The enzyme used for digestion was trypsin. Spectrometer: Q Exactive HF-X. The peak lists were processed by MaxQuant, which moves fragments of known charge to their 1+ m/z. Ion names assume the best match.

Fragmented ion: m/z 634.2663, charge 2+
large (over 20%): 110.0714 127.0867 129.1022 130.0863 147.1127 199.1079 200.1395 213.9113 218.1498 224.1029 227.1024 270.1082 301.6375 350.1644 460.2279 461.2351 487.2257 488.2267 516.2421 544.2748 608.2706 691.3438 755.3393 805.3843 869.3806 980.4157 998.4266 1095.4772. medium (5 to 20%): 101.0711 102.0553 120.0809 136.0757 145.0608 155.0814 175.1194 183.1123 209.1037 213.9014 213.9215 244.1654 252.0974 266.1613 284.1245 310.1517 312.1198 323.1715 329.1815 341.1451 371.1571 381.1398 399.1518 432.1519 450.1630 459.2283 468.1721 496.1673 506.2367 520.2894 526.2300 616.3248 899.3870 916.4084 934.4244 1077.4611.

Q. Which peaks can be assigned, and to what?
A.
m/z 102.0553: imm(E)
m/z 120.0809: imm(F)
m/z 127.0867: int. GP-CO
m/z 129.1022: y1-H2O
m/z 130.0863: y1-NH3
m/z 145.0608: a2
m/z 147.1127: y1
m/z 155.0814: int. GP
m/z 199.1079: int. PE-CO
m/z 200.1395: y2-H2O
m/z 218.1498: y2
m/z 227.1024: int. PE
m/z 252.0974: b3-H2O
m/z 270.1082: b3
m/z 284.1245: int. GPE
m/z 329.1815: y3-H2O
m/z 341.1451: int. PEN
m/z 371.1571: a4
m/z 381.1398: b4-H2O
m/z 399.1518: b4
m/z 461.2351: y4
m/z 496.1673: b5-NH3
m/z 544.2748: y5-CH4SO
m/z 608.2706: y5
m/z 691.3438: y6-CH4SO
m/z 755.3393: y6
m/z 805.3843: y7-CH4SO
m/z 869.3806: y7
m/z 934.4244: y8-CH4SO
m/z 980.4157: y8-H2O
m/z 998.4266: y8
m/z 1077.4611: y9-H2O
m/z 1095.4772: y9

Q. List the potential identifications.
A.
- DGPENFM(ox)NEAK - 0.99

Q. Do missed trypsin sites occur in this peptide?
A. The peptide contains none.